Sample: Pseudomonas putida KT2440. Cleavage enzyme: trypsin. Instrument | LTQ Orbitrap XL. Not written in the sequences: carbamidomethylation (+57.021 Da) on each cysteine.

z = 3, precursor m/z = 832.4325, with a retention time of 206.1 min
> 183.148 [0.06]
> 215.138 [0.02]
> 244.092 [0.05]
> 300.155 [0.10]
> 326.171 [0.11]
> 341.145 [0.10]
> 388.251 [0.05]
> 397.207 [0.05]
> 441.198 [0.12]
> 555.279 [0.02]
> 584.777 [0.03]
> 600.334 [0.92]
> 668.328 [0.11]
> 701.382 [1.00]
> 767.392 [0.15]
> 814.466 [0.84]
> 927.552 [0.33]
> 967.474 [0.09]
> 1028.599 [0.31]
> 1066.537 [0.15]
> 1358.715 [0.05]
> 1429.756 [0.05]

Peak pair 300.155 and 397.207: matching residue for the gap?
For a gap of 97.052, the match is proline (P), with residue mass 97.053.

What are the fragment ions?
internal-TL (215.138); internal-NE (244.092); b3 (300.155); internal-DLP (326.171); internal-PDQ (341.145); y3 (388.251); b4 (397.207); internal-PIDD (441.198); y5 (600.334); internal-PIDDLN (668.328); y6 (701.382); y7 (814.466); y8 (927.552); b9 (967.474); y9 (1028.599); b10 (1066.537); y12 (1358.715); y13 (1429.756)

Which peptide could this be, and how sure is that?
  ADLPIDDLNVASNETLITPDQLK [99%]